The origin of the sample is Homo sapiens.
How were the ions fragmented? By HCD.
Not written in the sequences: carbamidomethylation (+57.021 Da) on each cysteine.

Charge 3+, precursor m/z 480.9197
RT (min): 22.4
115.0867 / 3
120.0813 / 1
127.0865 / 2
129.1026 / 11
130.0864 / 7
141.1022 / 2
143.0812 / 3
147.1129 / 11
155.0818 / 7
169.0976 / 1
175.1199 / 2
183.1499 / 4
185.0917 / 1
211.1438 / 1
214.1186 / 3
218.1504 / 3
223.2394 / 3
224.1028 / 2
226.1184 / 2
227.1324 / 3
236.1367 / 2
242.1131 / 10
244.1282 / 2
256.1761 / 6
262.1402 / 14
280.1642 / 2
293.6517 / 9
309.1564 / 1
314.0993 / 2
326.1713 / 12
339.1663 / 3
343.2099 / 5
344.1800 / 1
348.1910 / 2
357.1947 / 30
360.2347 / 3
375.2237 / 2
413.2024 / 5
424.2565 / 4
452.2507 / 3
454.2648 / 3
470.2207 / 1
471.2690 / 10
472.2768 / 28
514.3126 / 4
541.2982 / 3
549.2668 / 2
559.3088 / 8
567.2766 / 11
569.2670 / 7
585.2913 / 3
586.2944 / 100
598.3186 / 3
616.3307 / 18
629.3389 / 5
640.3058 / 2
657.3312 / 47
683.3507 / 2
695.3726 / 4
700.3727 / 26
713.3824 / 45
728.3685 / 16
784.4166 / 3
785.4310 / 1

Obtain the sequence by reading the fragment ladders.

The precursor m/z of 480.9197 at charge 3+ translates to a neutral mass of 1439.737 Da.

y-ion series, C-terminus onward, starting at 19.018 (water plus a proton):
y1 147.1129: +128.0951 = K
y2 262.1402: +115.0273 = D
y3 375.2237: +113.0835 = L/I
y4 472.2768: +97.0531 = P
y5 559.3088: +87.0320 = S
y6 616.3307: +57.0219 = G
y7 713.3824: +97.0517 = P
y8 784.4166: +71.0342 = A
Subtract the last y ion from the whole peptide (MH+): 656.33 = a gap, left open

b series read N-terminus first; origin at a proton (1.007):
b2 256.1761: +255.1688 = possibly R + V (order not shown)
b3 343.2099: +87.0338 = S
b4 471.2690: +128.0591 = Q
b5 586.2944: +115.0254 = D
b6 657.3312: +71.0368 = A
b7 728.3685: +71.0373 = A

Reading, N- to C-terminus: [gap 255.1688]SQDAAPGSPLDK (unresolved stretches are given as masses). L is written for L/I.

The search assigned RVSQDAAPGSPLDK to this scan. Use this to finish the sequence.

255.1688 Da is RV, whose residues add up to 255.170.
Calculated mass 1439.737 Da; observed 1439.737 Da.

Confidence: 99%
Assigned peaks:
115.09	AA-28 internal
127.09	PG-28 internal
129.10	y1-18
130.09	y1-17
141.10	AP-28 internal
143.08	AA internal
147.11	y1
155.08	PG internal
169.10	AP internal
183.15	PL-28 internal
185.09	SP internal
211.14	PL internal
224.10	PGS-18 internal
226.12	APG internal
227.13	b4-18^2
236.14	b4^2
242.11	PGS internal
244.13	y2-18
256.18	b2
262.14	y2
293.65	b5^2
326.17	PLD internal
339.17	PGSP internal
343.21	b3
348.19	y7-18^2
357.19	y7^2
375.22	y3
413.20	SPLD internal
452.25	PGSPL internal
454.26	y4-18
471.27	b4
472.28	y4
541.30	y5-18
559.31	y5
567.28	PGSPLD internal
569.27	b5-17
586.29	b5
598.32	y6-18
616.33	y6
629.34	a6
640.31	b6-17
657.33	b6
695.37	y7-18
700.37	a7
713.38	y7
728.37	b7
784.42	y8